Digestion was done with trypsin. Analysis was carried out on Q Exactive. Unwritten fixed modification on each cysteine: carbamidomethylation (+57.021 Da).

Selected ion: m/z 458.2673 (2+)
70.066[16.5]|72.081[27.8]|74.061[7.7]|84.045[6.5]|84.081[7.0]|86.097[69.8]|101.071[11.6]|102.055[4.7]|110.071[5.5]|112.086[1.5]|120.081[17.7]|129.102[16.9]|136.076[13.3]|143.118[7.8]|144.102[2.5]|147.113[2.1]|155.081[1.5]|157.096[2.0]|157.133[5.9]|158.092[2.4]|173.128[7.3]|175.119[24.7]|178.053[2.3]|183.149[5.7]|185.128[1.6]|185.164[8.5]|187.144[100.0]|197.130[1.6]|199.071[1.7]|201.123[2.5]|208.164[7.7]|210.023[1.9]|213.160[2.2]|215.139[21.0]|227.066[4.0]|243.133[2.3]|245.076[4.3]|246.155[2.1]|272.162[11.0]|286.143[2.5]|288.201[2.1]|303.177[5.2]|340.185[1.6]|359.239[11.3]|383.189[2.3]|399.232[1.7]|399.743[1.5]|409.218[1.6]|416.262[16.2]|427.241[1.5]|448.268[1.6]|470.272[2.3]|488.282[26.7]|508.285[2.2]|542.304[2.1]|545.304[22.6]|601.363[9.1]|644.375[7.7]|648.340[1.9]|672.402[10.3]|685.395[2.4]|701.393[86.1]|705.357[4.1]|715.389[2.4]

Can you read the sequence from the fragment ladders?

The precursor ion (m/z 458.2673, charge 2+) has a neutral mass of 914.520 Da.

The y ladder begins at 19.018 (water plus a proton) and is read from the C-terminus:
y1 175.119: +156.101 = R
y2 246.155: +71.036 = A
y3 303.177: +57.022 = G
y4 416.262: +113.085 = L/I
y5 545.304: +129.042 = E
y6 644.375: +99.071 = V
y7 701.393: +57.018 = G
Step from the last y ion to MH+: 214.13 = a gap (could be L/I + T, in either order)

b series, reading in from the N-terminus, initial value a proton (1.007):
b2 215.139: +214.132 = a gap (could be L/I + T, in either order)
b3 272.162: +57.023 = G

These singly charged ions give only part of the sequence: {214.132}GVELGAR. I and L are not distinguished.

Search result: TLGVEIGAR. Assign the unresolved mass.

Gap 214.132 -> TL (214.132)
Calculated mass 914.519 Da; observed 914.520 Da.

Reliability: 99%
Identified fragments:
72.081	imm. V
74.061	a1
84.045	imm. E-H2O
86.097	imm. L/I
102.055	imm. E
112.086	imm. R-NH3
129.102	int(GV-CO)
157.096	int(GV)
158.092	y1-NH3
175.119	y1
187.144	a2
197.130	b2-H2O
215.139	b2
243.133	int(EI)
246.155	y2
272.162	b3
303.177	y3
399.232	y4-NH3
416.262	y4
545.304	y5
644.375	y6
701.393	y7
Probable co-eluting peptide: EDALEAIR (2+, m/z 458.74): b2 245.076, y2 288.201, y3 359.239, y4 488.282, y5 601.363, y6 672.402